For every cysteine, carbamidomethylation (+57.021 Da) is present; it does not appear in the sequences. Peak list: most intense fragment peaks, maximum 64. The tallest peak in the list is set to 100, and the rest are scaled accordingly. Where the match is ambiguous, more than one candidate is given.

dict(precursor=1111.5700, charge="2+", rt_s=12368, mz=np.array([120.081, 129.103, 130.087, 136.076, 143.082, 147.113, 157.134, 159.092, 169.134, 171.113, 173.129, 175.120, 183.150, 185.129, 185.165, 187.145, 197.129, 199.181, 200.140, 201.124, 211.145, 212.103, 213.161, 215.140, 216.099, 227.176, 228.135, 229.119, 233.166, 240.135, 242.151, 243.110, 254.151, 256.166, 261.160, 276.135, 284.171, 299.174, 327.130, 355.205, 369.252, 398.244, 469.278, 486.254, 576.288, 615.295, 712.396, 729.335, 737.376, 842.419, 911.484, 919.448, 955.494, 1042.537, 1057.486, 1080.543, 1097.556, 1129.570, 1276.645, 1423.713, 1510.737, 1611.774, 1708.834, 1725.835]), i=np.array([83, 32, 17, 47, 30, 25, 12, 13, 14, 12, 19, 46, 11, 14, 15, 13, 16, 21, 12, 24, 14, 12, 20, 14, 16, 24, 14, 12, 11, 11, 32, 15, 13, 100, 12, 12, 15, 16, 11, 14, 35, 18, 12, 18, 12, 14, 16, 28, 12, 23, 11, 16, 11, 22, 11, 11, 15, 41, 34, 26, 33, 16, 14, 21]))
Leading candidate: (carb)-VLLQNTSFFSSLLNEMAHK - 99%
Elemental formula: C99H156N26O30S | Error: +2.4 ppm | Bonds covered: 18 of 18 | From protein: Importin-11 (IPO11, Q9UI26) | Location: 798-816 | Protein's organism: Homo sapiens
Peak assignments: 256.166 b2, 120.081 immonium F, 1129.570 y10, 369.252 b3, 1276.645 y11, 1510.737 y13, 129.103 y1-H2O, 242.151 internal-LQ, 143.082 b1, 729.335 y6, 1423.713 y12, 147.113 y1, 227.176 internal-LL, 201.124 internal-SL, 842.419 y7, 1042.537 y9, 1725.835 y15, 199.181 internal-LL-CO, 173.129 internal-SL-CO, 486.254 y4, 130.087 y1-NH3, 216.099 internal-NT, 1611.774 y14, 712.396 b6, 284.171 y2, 243.110 internal-QN, 355.205 y3, 228.135 internal-LN, 615.295 y5, 200.140 internal-LN-CO, 469.278 internal-LLQN, 955.494 y8

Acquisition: Sample origin: Homo sapiens. Conditions of this sample: run type: fraction series; strain: HEK293; material: cells; dose: 250 µg peptide; fraction: 04. The peptides result from digestion with trypsin. Fragmentation was carried out by HCD.